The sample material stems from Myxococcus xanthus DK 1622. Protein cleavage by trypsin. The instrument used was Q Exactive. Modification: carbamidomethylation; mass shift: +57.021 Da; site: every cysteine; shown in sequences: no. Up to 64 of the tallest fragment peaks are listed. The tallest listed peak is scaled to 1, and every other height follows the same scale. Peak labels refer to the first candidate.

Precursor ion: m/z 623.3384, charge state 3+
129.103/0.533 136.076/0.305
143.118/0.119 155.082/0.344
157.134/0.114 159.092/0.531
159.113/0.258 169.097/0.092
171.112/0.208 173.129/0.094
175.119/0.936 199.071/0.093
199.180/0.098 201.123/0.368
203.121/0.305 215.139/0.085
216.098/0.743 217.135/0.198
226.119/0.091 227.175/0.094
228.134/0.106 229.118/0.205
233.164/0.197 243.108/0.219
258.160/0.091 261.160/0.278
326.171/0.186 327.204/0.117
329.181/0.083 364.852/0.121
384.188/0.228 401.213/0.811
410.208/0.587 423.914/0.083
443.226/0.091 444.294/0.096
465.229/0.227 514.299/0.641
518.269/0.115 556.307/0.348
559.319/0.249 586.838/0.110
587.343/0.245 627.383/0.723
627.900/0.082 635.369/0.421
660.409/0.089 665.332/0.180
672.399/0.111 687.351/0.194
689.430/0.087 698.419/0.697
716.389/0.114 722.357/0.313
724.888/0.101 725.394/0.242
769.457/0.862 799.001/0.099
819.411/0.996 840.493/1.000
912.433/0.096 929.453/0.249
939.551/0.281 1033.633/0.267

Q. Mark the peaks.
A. 175.12 y1 | 401.21 y3 | 514.30 y4 | 627.38 y5 | 698.42 y6 | 769.46 y7 | 840.49 y8 | 216.10 b2 | 329.18 b3 | 443.23 b4 | 556.31 b5 | 687.35 b6 | 929.45 b8 | 384.19 y3-NH3 | 199.07 b2-NH3 | 912.43 b8-NH3 | 199.18 internal-IL-CO | 227.18 internal-IL | 228.13 internal-LN | 243.11 internal-NQ | 327.20 internal-AAAI

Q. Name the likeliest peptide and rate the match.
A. {"SQLNLMNQVAAAILPER": "very high"}
Probably co-isolated: LGLPEVGLGVIPGFGGTQR (3+, m/z 623.02): 171.11 b2 | 518.27 y5 | 665.33 y6 | 722.36 y7 | 819.41 y8